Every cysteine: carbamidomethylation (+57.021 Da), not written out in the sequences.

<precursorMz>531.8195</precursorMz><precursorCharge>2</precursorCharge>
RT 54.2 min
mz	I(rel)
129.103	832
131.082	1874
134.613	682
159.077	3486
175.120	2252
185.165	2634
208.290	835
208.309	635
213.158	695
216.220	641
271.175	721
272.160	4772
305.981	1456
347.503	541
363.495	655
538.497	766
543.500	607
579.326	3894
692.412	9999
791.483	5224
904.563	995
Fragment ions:
ion	m/z
y1	175.120
y4	579.326
y5	692.412
y6	791.483
y7	904.563
b2	159.077
b3	272.160
y2-NH3	271.175
a2	131.082
int(LV-CO)	185.165
int(LV)	213.158
Proposed sequence: SALVLQYLR (confidence 99%)
Formula: C49H83N13O13
Calculated mass: 1061.6233 Da
Share of listed intensity explained: 83%
Protein: Coagulation factor IX (F9, P00740)
Protein positions: 365-373
Organism: Homo sapiens
Precursor neutral mass: 1061.624 Da

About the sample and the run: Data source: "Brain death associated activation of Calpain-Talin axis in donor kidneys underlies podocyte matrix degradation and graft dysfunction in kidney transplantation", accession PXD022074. In terms of species, the sample is from Homo sapiens. Conditions of this sample: run type: fraction series; material: kidney cortex biopsy, pooled; fraction: gel slice 12. Cleavage enzyme: trypsin. Mass spectrometer used: Q Exactive HF.